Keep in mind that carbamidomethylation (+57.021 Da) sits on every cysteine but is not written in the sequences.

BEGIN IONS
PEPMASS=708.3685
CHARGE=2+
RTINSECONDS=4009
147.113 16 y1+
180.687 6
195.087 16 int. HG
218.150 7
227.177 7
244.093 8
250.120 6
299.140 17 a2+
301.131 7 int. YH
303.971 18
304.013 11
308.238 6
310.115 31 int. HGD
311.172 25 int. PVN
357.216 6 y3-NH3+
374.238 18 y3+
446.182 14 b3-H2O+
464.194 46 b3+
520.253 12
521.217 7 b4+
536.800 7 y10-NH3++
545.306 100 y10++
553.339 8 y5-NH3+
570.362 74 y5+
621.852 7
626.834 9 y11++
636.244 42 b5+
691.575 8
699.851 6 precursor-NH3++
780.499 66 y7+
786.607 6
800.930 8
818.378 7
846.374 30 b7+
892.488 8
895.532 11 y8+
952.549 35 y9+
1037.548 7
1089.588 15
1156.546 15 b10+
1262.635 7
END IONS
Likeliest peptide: YYHGDPIPVNIK
Confidence: high
Mods: none
Molecular formula: C67H98N16O18
Monoisotopic mass: 1414.7245 Da
Mass error: -1.4 ppm
Bonds covered: 9 of 11
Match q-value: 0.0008
Protein match: Arrestin 3a, retinal (X-arrestin) isoform X1 (arr3a, A0AC58GJK7)
Species: Danio rerio
Neutral mass: 1414.722 Da
Peptide ends: one end was not made by the enzyme
Residues whose order the peaks leave open: P6-I7, P8-V9

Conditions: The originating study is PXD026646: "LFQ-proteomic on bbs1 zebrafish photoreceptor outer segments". Derived from Danio rerio. Sample conditions: material: photoreceptor outer segments (retina); genotype: wild type sibling; time: adult, 5 months; extract: sucrose gradient enriched outer segments. The protease used was trypsin. Instrument = Q Exactive HF; fragmentation = HCD.